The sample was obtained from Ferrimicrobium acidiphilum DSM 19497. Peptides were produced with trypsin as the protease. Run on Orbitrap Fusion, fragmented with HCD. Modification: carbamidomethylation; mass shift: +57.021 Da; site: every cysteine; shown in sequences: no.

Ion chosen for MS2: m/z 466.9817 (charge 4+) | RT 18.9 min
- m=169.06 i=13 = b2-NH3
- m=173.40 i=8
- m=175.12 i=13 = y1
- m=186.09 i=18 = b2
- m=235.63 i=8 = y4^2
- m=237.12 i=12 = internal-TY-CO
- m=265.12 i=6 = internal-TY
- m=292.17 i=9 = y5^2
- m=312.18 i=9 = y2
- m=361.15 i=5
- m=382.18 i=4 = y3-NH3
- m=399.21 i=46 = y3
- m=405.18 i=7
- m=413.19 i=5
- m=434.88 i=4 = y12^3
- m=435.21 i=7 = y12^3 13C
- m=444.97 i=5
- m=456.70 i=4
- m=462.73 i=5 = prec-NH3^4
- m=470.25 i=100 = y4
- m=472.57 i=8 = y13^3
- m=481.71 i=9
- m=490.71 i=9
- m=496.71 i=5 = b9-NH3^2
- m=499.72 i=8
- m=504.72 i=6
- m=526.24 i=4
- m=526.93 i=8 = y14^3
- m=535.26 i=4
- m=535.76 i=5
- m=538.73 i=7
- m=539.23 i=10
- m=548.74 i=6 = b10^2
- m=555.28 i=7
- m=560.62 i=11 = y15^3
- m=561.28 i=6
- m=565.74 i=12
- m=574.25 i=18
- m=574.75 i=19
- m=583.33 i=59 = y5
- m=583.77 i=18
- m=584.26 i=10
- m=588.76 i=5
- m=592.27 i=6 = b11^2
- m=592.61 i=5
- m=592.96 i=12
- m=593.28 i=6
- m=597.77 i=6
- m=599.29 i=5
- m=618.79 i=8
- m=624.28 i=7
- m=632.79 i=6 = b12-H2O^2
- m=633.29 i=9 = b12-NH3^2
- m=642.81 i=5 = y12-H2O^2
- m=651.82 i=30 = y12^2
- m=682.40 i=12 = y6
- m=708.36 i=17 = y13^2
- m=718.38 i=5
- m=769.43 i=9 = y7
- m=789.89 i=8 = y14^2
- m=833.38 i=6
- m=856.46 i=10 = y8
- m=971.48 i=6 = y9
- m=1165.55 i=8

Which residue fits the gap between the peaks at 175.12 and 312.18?
The peaks are 137.06 apart, matching histidine (H) with residue mass 137.06.

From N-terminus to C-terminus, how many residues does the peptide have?
Length: 17 residues.

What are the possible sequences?
  ANTYIHGHDSSVLASHR (confidence 99%)

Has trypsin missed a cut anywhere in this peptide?
Zero missed sites.

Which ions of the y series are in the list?
y1, y2, y3, y4, y5, y6, y7, y8, y9, y12, y13, y14 and y15.

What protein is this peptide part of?
Demethylrebeccamycin-D-glucose O-methyltransferase (rebM, A0A0D8FR46), residues 2 to 18.

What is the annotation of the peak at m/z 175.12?
The peak at m/z 175.12 comes from y1, that is, the last residue (R), charge 1+.